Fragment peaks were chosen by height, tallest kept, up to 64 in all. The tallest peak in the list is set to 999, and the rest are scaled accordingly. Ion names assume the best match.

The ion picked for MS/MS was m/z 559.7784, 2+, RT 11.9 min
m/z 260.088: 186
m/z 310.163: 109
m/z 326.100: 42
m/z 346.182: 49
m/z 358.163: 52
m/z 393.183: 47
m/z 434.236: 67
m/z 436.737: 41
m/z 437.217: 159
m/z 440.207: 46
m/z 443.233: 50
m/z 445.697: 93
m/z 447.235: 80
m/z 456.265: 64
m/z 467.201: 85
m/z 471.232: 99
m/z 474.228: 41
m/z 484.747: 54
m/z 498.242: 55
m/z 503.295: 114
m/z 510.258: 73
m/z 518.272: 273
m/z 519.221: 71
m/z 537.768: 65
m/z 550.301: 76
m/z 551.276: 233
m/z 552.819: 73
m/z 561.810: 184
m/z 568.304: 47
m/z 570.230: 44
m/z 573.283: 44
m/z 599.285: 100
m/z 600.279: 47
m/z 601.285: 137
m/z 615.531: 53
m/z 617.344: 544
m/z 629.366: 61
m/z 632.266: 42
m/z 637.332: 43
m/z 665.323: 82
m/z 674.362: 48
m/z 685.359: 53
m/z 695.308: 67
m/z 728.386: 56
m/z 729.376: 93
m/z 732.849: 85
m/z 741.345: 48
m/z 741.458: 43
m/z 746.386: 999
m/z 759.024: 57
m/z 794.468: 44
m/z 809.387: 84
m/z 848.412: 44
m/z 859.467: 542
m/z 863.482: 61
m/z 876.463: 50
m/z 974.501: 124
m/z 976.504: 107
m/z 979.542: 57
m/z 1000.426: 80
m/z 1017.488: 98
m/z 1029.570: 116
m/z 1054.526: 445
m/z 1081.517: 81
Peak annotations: 447.24 is y3, 518.27 is y4, 617.34 is y5, 746.39 is y6, 859.47 is y7, 974.50 is y8, 260.09 is b2, 601.29 is b5, 809.39 is b7, 728.39 is y6-H2O, 358.16 is int(DLE), 437.22 is int(EVAH)
Best match: (+57.02)-SDLEVAHYK (confidence 80%); or SD(+57.02)LEVAHYK (confidence 5%)
The doubt is over which residue is modified.
Species: Homo sapiens

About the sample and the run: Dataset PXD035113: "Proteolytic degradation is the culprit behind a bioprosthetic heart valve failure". Biological source: Homo sapiens. Digestion protease: trypsin. Tandem mass spectra were obtained on maXis.